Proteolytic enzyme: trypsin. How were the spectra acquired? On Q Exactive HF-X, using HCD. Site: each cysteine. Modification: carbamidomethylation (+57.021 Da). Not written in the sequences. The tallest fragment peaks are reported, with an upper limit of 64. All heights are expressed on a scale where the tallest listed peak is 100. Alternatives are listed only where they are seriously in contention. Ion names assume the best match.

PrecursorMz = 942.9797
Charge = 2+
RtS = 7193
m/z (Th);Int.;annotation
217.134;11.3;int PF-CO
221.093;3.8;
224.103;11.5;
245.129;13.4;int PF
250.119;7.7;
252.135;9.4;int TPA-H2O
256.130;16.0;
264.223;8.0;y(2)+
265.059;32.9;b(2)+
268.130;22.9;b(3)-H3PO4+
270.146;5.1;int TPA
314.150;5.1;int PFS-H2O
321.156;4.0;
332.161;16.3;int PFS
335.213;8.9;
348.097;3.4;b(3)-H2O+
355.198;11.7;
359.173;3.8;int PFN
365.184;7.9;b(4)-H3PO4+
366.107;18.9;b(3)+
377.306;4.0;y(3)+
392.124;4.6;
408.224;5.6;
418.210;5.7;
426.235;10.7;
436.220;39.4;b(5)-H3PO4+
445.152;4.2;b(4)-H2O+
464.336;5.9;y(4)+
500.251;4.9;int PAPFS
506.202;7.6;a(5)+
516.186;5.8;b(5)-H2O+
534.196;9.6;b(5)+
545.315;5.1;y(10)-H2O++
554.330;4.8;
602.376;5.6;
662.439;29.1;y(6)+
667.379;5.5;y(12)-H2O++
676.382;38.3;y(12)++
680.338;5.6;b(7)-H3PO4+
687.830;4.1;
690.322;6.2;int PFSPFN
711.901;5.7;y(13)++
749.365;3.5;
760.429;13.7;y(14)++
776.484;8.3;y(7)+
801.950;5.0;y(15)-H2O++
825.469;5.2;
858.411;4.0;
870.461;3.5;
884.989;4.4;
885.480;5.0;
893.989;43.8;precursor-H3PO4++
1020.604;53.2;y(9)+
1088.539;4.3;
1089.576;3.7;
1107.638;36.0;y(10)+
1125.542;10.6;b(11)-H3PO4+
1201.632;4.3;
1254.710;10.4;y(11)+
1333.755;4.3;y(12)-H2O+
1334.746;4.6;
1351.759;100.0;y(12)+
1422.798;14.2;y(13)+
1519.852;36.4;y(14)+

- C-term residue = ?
  Lysine, written K.

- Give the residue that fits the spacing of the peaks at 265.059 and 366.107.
  Gap: 101.048 | Match: threonine (T) | Residue mass: 101.048

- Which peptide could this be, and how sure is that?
  S[Phospho]PTPAPFSPFNPTSLIK[Label:2H(4)]
Match confidence: very high, 98%

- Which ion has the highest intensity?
  m/z 1351.759 corresponds to y(12)+, i.e. the last 12 residues (PFSPFNPTSLIK), charge 1+.

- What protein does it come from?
  ETS-related transcription factor Elf-4 (ELF4, Q99607), residues 641 to 657.